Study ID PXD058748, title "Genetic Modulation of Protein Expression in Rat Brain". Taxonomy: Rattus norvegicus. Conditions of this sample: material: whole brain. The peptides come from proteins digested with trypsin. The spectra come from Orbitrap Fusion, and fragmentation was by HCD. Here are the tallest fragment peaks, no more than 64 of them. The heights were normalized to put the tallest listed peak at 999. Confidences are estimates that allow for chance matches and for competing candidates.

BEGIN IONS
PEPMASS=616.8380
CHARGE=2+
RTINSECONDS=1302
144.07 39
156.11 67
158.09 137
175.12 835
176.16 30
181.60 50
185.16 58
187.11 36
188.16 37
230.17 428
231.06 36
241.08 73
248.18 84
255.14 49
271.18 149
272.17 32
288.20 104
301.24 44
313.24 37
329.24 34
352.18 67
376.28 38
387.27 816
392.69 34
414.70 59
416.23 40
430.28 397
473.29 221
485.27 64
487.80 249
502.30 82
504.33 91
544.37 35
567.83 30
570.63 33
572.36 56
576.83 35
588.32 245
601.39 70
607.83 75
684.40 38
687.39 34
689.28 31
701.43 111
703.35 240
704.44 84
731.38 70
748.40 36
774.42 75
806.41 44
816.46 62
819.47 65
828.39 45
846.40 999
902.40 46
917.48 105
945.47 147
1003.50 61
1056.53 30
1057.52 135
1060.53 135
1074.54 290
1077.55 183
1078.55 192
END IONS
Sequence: (ac)-TDDK(tmt)DVLR (high, 99%)
Calculated monoisotopic mass: 1231.6611 Da
Mass error: +0.3 ppm
Matched intensity: 68%
Bond coverage: 7 of 7
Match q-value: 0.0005
From protein: Autophagy protein 5 (Atg5, Q3MQ06)
Residues: 2-9
Organism: Rattus norvegicus
Neutral mass: 1231.661 Da
Order not fixed by the main ion series: none
Fragment assignments: y1 at 175.12; y2 at 288.20; y3 at 387.27; y4 at 502.30; y5++ at 430.28; y6++ at 487.80; b1 at 144.07; b4 at 731.38; b5 at 846.40; b6 at 945.47; y1-NH3 at 158.09; y2-NH3 at 271.18; y4-NH3 at 485.27; b2-H2O at 241.08; b5-H2O at 828.39; b5-H2O++ at 414.70; a6 at 917.48; precursor-H2O++ at 607.83; int. DD at 231.06; int. DK(tmt) at 473.29; int. K(tmt)DV at 572.36; int. DDK(tmt) at 588.32; int. DK(tmt)DV at 687.39; int. DDK(tmt)D at 703.35; cleaved tag at 230.17